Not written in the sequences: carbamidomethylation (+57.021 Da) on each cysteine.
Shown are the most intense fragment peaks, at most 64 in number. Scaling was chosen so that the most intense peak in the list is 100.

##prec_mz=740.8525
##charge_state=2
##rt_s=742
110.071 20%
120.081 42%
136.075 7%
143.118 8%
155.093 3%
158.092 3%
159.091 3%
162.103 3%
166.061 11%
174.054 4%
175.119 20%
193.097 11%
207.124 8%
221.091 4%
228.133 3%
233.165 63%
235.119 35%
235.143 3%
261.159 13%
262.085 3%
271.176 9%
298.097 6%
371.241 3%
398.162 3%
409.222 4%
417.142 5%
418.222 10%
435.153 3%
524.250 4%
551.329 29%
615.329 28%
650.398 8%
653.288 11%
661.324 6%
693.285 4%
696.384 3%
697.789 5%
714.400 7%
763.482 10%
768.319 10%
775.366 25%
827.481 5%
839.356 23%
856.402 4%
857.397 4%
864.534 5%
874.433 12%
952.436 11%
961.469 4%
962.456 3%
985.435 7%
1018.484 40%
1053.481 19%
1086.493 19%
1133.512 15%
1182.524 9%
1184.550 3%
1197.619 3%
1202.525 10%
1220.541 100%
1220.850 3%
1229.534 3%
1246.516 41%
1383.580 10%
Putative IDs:
#1 FISDGSVNGWGWR	near certain, 99%
Modifications: none; Formula: C68H93N19O19; Calculated mass: 1479.6895 Da; Mass error: +0.6 ppm; Bonds covered: 9 of 12; Measured neutral mass: 1479.690 Da; Order not fixed by the main ion series: F1-I2, G9-W10, G11-W12
Fragment ions:
imm F	120.081
y1-NH3	158.092
imm W	159.091
y1	175.119
a2	233.165
b2	261.159
y3	418.222
y5	661.324
y6	775.366
y7-NH3	857.397
y7	874.433
y8	961.469
y9	1018.484
y10	1133.512
y11-H2O	1202.525
y11	1220.541

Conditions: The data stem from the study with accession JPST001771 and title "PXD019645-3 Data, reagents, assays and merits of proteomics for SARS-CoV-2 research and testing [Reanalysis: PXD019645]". Sample conditions: material: cells. Protein digestion was performed with trypsin. The mass spectrometer used for acquisition was Orbitrap Fusion Lumos.